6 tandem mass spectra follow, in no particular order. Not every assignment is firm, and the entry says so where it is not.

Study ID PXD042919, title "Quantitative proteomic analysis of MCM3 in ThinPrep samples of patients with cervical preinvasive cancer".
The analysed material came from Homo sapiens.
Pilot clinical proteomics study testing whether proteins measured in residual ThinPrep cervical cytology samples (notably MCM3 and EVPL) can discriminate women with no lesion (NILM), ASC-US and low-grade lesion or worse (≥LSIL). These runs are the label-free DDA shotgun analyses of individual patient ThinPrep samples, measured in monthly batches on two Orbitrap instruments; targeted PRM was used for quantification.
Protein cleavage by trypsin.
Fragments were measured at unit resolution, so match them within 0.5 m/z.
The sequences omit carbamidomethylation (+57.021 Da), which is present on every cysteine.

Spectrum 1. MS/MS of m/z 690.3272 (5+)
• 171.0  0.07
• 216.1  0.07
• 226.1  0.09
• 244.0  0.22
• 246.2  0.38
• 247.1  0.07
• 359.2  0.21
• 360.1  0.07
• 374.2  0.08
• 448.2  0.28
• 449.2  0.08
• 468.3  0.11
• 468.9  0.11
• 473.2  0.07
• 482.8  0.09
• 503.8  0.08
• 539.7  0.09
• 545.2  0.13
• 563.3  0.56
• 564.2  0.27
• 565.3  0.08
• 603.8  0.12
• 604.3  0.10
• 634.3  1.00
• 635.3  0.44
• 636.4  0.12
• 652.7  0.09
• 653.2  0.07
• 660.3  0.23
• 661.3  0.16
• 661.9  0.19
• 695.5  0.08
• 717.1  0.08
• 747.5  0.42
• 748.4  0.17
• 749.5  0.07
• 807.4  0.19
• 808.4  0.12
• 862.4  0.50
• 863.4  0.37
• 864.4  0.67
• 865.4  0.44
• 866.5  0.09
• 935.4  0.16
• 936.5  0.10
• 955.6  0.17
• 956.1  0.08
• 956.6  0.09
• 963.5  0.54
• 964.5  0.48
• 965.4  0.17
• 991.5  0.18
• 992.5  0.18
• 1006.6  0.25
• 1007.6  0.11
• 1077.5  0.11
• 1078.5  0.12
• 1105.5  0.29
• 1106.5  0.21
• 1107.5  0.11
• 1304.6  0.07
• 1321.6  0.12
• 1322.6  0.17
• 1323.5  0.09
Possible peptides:
* SQTNQELYIASSSGSEDESVKTPWFWARDK picked at isotope +1 (0.65)
* SQTN[Deamidated]QELYIASSSGSEDESVKTPWFWARDK (0.05)
Deamidation and a 13C precursor both add about 1 Da.
Measured neutral mass: 3446.600 Da (M+1 peak)
Matched peaks for the first candidate:
• 171.0  0.07 "unassigned"
• 216.1  0.07 "b2"
• 226.1  0.09 "unassigned"
• 244.0  0.22 "y2-H2O"
• 246.2  0.38 "unassigned"
• 247.1  0.07 "unassigned"
• 359.2  0.21 "unassigned"
• 360.1  0.07 "unassigned"
• 374.2  0.08 "unassigned"
• 448.2  0.28 "unassigned"
• 449.2  0.08 "unassigned"
• 468.3  0.11 "unassigned"
• 468.9  0.11 "unassigned"
• 473.2  0.07 "unassigned"
• 482.8  0.09 "unassigned"
• 503.8  0.08 "unassigned"
• 539.7  0.09 "unassigned"
• 545.2  0.13 "unassigned"
• 563.3  0.56 "unassigned"
• 564.2  0.27 "unassigned"
• 565.3  0.08 "unassigned"
• 603.8  0.12 "y9++"
• 604.3  0.10 "unassigned"
• 634.3  1.00 "unassigned"
• 635.3  0.44 "unassigned"
• 636.4  0.12 "unassigned"
• 652.7  0.09 "unassigned"
• 653.2  0.07 "unassigned"
• 660.3  0.23 "a6"
• 661.3  0.16 "unassigned"
• 661.9  0.19 "unassigned"
• 695.5  0.08 "unassigned"
• 717.1  0.08 "unassigned"
• 747.5  0.42 "unassigned"
• 748.4  0.17 "unassigned"
• 749.5  0.07 "unassigned"
• 807.4  0.19 "unassigned"
• 808.4  0.12 "unassigned"
• 862.4  0.50 "unassigned"
• 863.4  0.37 "unassigned"
• 864.4  0.67 "unassigned"
• 865.4  0.44 "unassigned"
• 866.5  0.09 "unassigned"
• 935.4  0.16 "unassigned"
• 936.5  0.10 "unassigned"
• 955.6  0.17 "unassigned"
• 956.1  0.08 "unassigned"
• 956.6  0.09 "unassigned"
• 963.5  0.54 "y25+++ or b18++"
• 964.5  0.48 "unassigned"
• 965.4  0.17 "unassigned"
• 991.5  0.18 "unassigned"
• 992.5  0.18 "unassigned"
• 1006.6  0.25 "unassigned"
• 1007.6  0.11 "unassigned"
• 1077.5  0.11 "b9"
• 1078.5  0.12 "unassigned"
• 1105.5  0.29 "y8"
• 1106.5  0.21 "unassigned"
• 1107.5  0.11 "unassigned"
• 1304.6  0.07 "unassigned"
• 1321.6  0.12 "unassigned"
• 1322.6  0.17 "b12"
• 1323.5  0.09 "unassigned"

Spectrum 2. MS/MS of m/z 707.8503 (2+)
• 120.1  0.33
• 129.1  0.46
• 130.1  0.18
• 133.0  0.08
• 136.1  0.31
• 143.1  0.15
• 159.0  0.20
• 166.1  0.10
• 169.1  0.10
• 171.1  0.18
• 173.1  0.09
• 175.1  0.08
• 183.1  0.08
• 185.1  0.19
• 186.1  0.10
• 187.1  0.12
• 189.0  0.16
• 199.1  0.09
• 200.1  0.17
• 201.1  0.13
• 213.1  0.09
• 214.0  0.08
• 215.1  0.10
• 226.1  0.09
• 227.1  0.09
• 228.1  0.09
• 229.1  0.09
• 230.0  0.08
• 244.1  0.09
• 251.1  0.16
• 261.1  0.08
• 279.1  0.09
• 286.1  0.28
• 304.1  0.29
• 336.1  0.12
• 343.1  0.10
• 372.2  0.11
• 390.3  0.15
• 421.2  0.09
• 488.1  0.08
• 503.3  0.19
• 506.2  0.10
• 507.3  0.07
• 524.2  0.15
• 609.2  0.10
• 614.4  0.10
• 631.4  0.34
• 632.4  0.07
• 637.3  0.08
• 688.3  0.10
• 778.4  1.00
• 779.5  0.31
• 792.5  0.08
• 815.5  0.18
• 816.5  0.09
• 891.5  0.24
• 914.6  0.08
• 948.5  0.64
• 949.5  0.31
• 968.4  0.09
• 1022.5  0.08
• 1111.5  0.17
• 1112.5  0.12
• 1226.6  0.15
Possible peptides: no peptide assigned
Measured neutral mass: 1413.686 Da

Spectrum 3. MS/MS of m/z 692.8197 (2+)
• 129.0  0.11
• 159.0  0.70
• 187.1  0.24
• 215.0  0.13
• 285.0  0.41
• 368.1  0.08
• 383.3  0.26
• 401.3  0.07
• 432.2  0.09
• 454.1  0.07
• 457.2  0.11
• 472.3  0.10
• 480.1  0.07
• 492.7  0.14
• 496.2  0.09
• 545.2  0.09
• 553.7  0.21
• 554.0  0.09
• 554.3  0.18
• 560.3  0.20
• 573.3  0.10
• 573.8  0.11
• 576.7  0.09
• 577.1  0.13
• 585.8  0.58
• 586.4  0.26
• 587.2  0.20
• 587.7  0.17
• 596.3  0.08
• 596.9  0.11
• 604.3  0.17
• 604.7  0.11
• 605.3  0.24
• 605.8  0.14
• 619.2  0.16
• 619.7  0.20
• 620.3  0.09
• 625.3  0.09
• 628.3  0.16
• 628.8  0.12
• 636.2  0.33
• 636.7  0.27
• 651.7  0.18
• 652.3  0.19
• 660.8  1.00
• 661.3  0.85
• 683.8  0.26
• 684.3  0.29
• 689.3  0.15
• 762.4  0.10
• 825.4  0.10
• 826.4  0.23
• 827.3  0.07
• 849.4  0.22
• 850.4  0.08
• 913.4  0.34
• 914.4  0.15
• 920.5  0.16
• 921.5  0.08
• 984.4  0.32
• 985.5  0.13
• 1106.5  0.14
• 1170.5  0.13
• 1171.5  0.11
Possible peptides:
* LTWASHEKM[Oxidation]HE (0.99)
Modified residues: oxidation on M9 | Calculated monoisotopic mass: 1383.6241 Da | Precursor mass error: +0.5 ppm | Share of listed intensity explained: 42% | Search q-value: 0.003 | Measured neutral mass: 1383.625 Da
Matched peaks:
• 129.0  0.11 "unassigned"
• 159.0  0.70 "imm. W"
• 187.1  0.24 "a2"
• 215.0  0.13 "unassigned"
• 285.0  0.41 "y2"
• 368.1  0.08 "unassigned"
• 383.3  0.26 "b3-H2O"
• 401.3  0.07 "b3"
• 432.2  0.09 "y3"
• 454.1  0.07 "b4-H2O"
• 457.2  0.11 "y7++"
• 472.3  0.10 "b4"
• 480.1  0.07 "unassigned"
• 492.7  0.14 "y8++"
• 496.2  0.09 "unassigned"
• 545.2  0.09 "unassigned"
• 553.7  0.21 "unassigned"
• 554.0  0.09 "unassigned"
• 554.3  0.18 "unassigned"
• 560.3  0.20 "y4"
• 573.3  0.10 "unassigned"
• 573.8  0.11 "unassigned"
• 576.7  0.09 "unassigned"
• 577.1  0.13 "unassigned"
• 585.8  0.58 "y9++"
• 586.4  0.26 "unassigned"
• 587.2  0.20 "unassigned"
• 587.7  0.17 "unassigned"
• 596.3  0.08 "unassigned"
• 596.9  0.11 "unassigned"
• 604.3  0.17 "unassigned"
• 604.7  0.11 "unassigned"
• 605.3  0.24 "unassigned"
• 605.8  0.14 "unassigned"
• 619.2  0.16 "unassigned"
• 619.7  0.20 "unassigned"
• 620.3  0.09 "unassigned"
• 625.3  0.09 "unassigned"
• 628.3  0.16 "unassigned"
• 628.8  0.12 "unassigned"
• 636.2  0.33 "y10++"
• 636.7  0.27 "unassigned"
• 651.7  0.18 "unassigned"
• 652.3  0.19 "unassigned"
• 660.8  1.00 "unassigned"
• 661.3  0.85 "unassigned"
• 683.8  0.26 "precursor-H2O++"
• 684.3  0.29 "unassigned"
• 689.3  0.15 "y5"
• 762.4  0.10 "unassigned"
• 825.4  0.10 "b7"
• 826.4  0.23 "y6"
• 827.3  0.07 "y6 M+1"
• 849.4  0.22 "unassigned"
• 850.4  0.08 "unassigned"
• 913.4  0.34 "y7"
• 914.4  0.15 "y7 M+1"
• 920.5  0.16 "unassigned"
• 921.5  0.08 "unassigned"
• 984.4  0.32 "y8"
• 985.5  0.13 "y8 M+1"
• 1106.5  0.14 "unassigned"
• 1170.5  0.13 "y9"
• 1171.5  0.11 "y9 M+1"

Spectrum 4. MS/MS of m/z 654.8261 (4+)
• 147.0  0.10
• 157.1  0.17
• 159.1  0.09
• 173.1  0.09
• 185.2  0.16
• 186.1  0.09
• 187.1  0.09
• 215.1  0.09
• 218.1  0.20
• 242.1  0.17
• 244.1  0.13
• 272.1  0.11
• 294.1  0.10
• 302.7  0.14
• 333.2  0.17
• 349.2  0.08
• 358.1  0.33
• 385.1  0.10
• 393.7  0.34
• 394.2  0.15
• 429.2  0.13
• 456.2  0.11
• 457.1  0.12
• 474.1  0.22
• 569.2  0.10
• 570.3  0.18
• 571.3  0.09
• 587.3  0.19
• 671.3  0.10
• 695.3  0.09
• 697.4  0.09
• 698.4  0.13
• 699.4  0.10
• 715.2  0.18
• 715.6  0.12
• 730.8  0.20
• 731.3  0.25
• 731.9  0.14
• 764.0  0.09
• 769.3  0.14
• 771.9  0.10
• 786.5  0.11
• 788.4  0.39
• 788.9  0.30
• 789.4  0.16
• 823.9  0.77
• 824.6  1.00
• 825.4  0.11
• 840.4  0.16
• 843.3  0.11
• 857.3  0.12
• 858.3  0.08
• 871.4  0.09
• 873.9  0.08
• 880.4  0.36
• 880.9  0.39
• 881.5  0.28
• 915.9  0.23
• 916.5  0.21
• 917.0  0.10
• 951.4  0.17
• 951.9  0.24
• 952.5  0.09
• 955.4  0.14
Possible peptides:
* QCANLQAAIADAE[Methyl]QRGEMALKDAK (0.30)
* QCANLQAAIADAEQRGE[Methyl]MALKDAK (0.30)
* QCANLQAAIADAEQR[Methyl]GEMALKDAK (0.20)
The fragments leave the site open.
Measured neutral mass: 2615.275 Da
Matched peaks for the first candidate:
• 147.0  0.10 "y1"
• 157.1  0.17 "unassigned"
• 159.1  0.09 "unassigned"
• 173.1  0.09 "unassigned"
• 185.2  0.16 "unassigned"
• 186.1  0.09 "unassigned"
• 187.1  0.09 "unassigned"
• 215.1  0.09 "unassigned"
• 218.1  0.20 "y2"
• 242.1  0.17 "unassigned"
• 244.1  0.13 "unassigned"
• 272.1  0.11 "unassigned"
• 294.1  0.10 "unassigned"
• 302.7  0.14 "unassigned"
• 333.2  0.17 "y3"
• 349.2  0.08 "unassigned"
• 358.1  0.33 "b6++"
• 385.1  0.10 "unassigned"
• 393.7  0.34 "b7++"
• 394.2  0.15 "unassigned"
• 429.2  0.13 "unassigned"
• 456.2  0.11 "unassigned"
• 457.1  0.12 "b4-NH3"
• 474.1  0.22 "b4"
• 569.2  0.10 "b5-H2O"
• 570.3  0.18 "b5-NH3"
• 571.3  0.09 "b5-NH3 M+1"
• 587.3  0.19 "b5"
• 671.3  0.10 "unassigned"
• 695.3  0.09 "y12++"
• 697.4  0.09 "unassigned"
• 698.4  0.13 "unassigned"
• 699.4  0.10 "unassigned"
• 715.2  0.18 "b6 or y20+++"
• 715.6  0.12 "unassigned"
• 730.8  0.20 "y13++"
• 731.3  0.25 "unassigned"
• 731.9  0.14 "unassigned"
• 764.0  0.09 "unassigned"
• 769.3  0.14 "b7-NH3"
• 771.9  0.10 "unassigned"
• 786.5  0.11 "unassigned"
• 788.4  0.39 "y14++"
• 788.9  0.30 "unassigned"
• 789.4  0.16 "unassigned"
• 823.9  0.77 "y15++"
• 824.6  1.00 "unassigned"
• 825.4  0.11 "unassigned"
• 840.4  0.16 "unassigned"
• 843.3  0.11 "unassigned"
• 857.3  0.12 "b8"
• 858.3  0.08 "b8 M+1"
• 871.4  0.09 "unassigned"
• 873.9  0.08 "unassigned"
• 880.4  0.36 "unassigned"
• 880.9  0.39 "y16++"
• 881.5  0.28 "unassigned"
• 915.9  0.23 "y17++"
• 916.5  0.21 "unassigned"
• 917.0  0.10 "unassigned"
• 951.4  0.17 "unassigned"
• 951.9  0.24 "y18++"
• 952.5  0.09 "unassigned"
• 955.4  0.14 "unassigned"

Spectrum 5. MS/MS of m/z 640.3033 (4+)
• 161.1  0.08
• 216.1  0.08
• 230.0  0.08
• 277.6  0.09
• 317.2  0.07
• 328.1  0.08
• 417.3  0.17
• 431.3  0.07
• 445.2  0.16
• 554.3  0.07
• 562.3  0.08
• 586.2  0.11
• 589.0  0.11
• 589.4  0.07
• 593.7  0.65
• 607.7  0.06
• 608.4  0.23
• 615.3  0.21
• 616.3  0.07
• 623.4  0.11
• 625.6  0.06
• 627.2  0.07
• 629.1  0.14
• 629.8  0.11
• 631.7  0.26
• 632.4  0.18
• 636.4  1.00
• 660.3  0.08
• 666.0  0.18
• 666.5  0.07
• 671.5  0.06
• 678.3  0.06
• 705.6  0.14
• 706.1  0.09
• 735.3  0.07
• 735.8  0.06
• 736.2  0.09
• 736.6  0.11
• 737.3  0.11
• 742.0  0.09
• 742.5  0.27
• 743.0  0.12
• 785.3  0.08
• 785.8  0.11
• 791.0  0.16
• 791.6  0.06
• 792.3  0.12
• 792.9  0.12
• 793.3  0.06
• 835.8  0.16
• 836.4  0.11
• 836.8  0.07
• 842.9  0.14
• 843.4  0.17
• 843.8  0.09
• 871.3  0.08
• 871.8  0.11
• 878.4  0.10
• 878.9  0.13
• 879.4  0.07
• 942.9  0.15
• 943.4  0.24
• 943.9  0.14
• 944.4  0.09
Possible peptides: no peptide assigned
Measured neutral mass: 2557.184 Da

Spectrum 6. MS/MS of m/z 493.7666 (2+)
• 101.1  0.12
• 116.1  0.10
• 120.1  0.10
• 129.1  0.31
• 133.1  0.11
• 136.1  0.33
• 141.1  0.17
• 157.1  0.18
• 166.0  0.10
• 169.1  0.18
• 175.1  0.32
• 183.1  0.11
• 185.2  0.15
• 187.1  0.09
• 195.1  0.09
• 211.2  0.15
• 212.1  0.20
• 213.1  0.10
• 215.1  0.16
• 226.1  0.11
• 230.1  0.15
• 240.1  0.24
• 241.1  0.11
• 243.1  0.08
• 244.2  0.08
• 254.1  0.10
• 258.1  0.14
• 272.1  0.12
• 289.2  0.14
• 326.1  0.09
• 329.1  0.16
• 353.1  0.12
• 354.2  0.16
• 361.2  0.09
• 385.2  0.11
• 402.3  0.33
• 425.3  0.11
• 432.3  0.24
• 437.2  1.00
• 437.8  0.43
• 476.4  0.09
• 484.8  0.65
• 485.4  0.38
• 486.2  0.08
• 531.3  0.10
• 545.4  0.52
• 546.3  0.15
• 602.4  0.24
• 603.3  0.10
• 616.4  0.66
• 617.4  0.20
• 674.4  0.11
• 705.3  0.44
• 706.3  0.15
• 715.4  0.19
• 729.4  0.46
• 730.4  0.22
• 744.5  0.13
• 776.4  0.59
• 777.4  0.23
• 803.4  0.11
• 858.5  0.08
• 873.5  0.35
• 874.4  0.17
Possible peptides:
* QEIAE[Methyl]INR (0.90)
Modified residues: methylation on E5 | Calculated monoisotopic mass: 985.5193 Da | Precursor mass error: -0.6 ppm | Share of listed intensity explained: 38% | Measured neutral mass: 985.519 Da
Matched peaks:
• 101.1  0.12 "a1"
• 116.1  0.10 "unassigned"
• 120.1  0.10 "unassigned"
• 129.1  0.31 "unassigned"
• 133.1  0.11 "unassigned"
• 136.1  0.33 "unassigned"
• 141.1  0.17 "unassigned"
• 157.1  0.18 "y1-H2O"
• 166.0  0.10 "unassigned"
• 169.1  0.18 "unassigned"
• 175.1  0.32 "y1"
• 183.1  0.11 "unassigned"
• 185.2  0.15 "unassigned"
• 187.1  0.09 "unassigned"
• 195.1  0.09 "unassigned"
• 211.2  0.15 "unassigned"
• 212.1  0.20 "unassigned"
• 213.1  0.10 "unassigned"
• 215.1  0.16 "unassigned"
• 226.1  0.11 "unassigned"
• 230.1  0.15 "a2"
• 240.1  0.24 "b2-H2O"
• 241.1  0.11 "unassigned"
• 243.1  0.08 "unassigned"
• 244.2  0.08 "unassigned"
• 254.1  0.10 "unassigned"
• 258.1  0.14 "b2"
• 272.1  0.12 "y2-NH3"
• 289.2  0.14 "y2"
• 326.1  0.09 "unassigned"
• 329.1  0.16 "unassigned"
• 353.1  0.12 "b3-H2O"
• 354.2  0.16 "b3-NH3"
• 361.2  0.09 "unassigned"
• 385.2  0.11 "y3-NH3"
• 402.3  0.33 "y3"
• 425.3  0.11 "b4-NH3"
• 432.3  0.24 "unassigned"
• 437.2  1.00 "unassigned"
• 437.8  0.43 "unassigned"
• 476.4  0.09 "unassigned"
• 484.8  0.65 "precursor-H2O++"
• 485.4  0.38 "unassigned"
• 486.2  0.08 "unassigned"
• 531.3  0.10 "unassigned"
• 545.4  0.52 "y4"
• 546.3  0.15 "y4 M+1"
• 602.4  0.24 "unassigned"
• 603.3  0.10 "unassigned"
• 616.4  0.66 "y5"
• 617.4  0.20 "y5 M+1"
• 674.4  0.11 "unassigned"
• 705.3  0.44 "unassigned"
• 706.3  0.15 "unassigned"
• 715.4  0.19 "unassigned"
• 729.4  0.46 "y6"
• 730.4  0.22 "y6 M+1"
• 744.5  0.13 "unassigned"
• 776.4  0.59 "unassigned"
• 777.4  0.23 "unassigned"
• 803.4  0.11 "unassigned"
• 858.5  0.08 "y7"
• 873.5  0.35 "unassigned"
• 874.4  0.17 "unassigned"